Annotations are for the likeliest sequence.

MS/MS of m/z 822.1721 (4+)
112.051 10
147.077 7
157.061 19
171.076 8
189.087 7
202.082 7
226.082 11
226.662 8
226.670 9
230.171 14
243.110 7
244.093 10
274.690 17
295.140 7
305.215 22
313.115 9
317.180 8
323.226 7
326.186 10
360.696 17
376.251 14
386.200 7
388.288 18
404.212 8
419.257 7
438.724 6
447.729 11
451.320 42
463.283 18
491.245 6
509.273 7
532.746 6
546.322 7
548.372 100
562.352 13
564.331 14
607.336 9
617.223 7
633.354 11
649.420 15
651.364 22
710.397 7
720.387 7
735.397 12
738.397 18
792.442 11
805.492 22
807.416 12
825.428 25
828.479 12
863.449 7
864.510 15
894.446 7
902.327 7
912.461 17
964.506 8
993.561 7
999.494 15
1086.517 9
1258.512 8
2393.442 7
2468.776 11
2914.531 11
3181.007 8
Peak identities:
mz,ion
548.372,y2
451.320,y1
825.428,b6
651.364,b4
305.215,whole tag
463.283,b2
738.397,b5
274.690,y2++
912.461,b7
864.510,y5
649.420,y3
999.494,b8
564.331,b3
376.251,b1
562.352,internal EK[TMTpro]
807.416,b6-H2O
828.479,y9++
633.354,b4-H2O
792.442,internal TEK[TMTpro]E
1086.517,b9
171.076,internal ST-H2O
243.110,internal NQ
710.397,a5
993.561,y6
894.446,b7-H2O
720.387,b5-H2O
546.322,b3-H2O
202.082,internal SN
189.087,internal ST
Best hit: [TMTpro]-ASTSSSSSSSSNQQTEK[TMTpro]ETNTPK[TMTpro] 0.99
Precursor error: -6.0 ppm; Explained intensity: 59%; Bond coverage: 15 of 22; Neutral mass: 3284.659 Da

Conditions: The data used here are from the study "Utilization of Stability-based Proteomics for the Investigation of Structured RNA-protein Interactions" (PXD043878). Species of origin: Homo sapiens. Recorded for this sample: strain: LNCaP; material: nuclear lysate. Enzymatic digestion was performed using trypsin. Fragment spectra were generated by HCD and measured on Orbitrap Exploris 480.